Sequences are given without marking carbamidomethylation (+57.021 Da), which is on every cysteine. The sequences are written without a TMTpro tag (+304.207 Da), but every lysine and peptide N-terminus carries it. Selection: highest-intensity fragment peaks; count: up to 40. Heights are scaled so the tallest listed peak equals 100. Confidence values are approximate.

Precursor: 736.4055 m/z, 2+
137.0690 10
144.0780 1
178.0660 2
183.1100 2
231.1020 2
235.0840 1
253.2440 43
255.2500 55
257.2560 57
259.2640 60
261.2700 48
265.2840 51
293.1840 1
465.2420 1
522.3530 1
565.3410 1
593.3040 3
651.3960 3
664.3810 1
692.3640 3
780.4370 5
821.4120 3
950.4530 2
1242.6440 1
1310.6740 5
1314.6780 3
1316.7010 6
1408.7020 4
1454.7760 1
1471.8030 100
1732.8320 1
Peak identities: 522.3530 is y2+, 651.3960 is y3+, 780.4370 is y4+, 465.2420 is b1+, 593.3040 is b2+, 692.3640 is b3+, 821.4120 is b4+, 950.4530 is b5+, 664.3810 is a3+, 1471.8030 is parent+
Top hit: CQVEEAK
Reliability: 90%
Modifications: only the fixed ones
Cleavages seen: 5 of 6
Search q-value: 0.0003
Neutral mass: 1470.796 Da
Order not fixed by the main ion series: A6-K7

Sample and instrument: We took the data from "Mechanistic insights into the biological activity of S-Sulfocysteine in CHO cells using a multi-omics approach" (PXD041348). The sample was prepared from Cricetulus griseus. The sample: run type: fraction series; strain: CHO-K1 GS; material: cells; extract: tryptic peptides, high pH reversed-phase fraction; fraction: fraction 1. Protease used: trypsin. Instrument | timsTOF Pro.